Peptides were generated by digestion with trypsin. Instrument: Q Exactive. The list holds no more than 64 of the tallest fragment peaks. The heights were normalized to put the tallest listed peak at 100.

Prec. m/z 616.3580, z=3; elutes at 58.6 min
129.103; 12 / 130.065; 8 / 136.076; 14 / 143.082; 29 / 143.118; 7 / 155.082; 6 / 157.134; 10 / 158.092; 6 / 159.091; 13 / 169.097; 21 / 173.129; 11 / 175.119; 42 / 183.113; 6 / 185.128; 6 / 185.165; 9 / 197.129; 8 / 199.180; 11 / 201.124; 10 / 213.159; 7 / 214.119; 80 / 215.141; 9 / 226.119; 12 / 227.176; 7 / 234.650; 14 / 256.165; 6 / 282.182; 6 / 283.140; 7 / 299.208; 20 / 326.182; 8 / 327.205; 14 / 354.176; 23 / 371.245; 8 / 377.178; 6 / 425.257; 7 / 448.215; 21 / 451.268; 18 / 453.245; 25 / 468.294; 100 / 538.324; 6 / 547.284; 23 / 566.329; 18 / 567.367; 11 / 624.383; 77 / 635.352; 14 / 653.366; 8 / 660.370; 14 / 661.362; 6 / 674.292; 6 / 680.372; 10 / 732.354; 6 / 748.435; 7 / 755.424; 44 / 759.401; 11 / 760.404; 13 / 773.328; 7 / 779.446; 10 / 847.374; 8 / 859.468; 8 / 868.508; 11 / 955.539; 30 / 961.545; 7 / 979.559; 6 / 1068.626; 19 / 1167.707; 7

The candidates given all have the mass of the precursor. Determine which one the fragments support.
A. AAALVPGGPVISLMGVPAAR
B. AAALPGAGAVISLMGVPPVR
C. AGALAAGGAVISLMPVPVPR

Option B.

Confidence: high
Fragment annotation: b2 (143.082), internal-PG (155.082), internal-AL-CO (157.134), y1-NH3 (158.092), internal-IS-CO (173.129), y1 (175.119), internal-IS-H2O (183.113), internal-AL (185.128), internal-VI-CO (185.165), internal-VP (197.129), internal-IS (201.124), internal-VI (213.159), b3 (214.119), internal-PGA (226.119), y4++ (234.650), internal-AAL (256.165), internal-ALP (282.182), internal-PGAG (283.140), a4 (299.208), b4 (327.205), internal-PGAGA (354.176), y3 (371.245), y4-NH3 (451.268), internal-PGAGAV (453.245), y4 (468.294), y5 (567.367), y6 (624.383), b9 (680.372), y7 (755.424), b10 (779.446), y8 (868.508), y9 (955.539), b12-H2O (961.545), b12 (979.559), y10 (1068.626)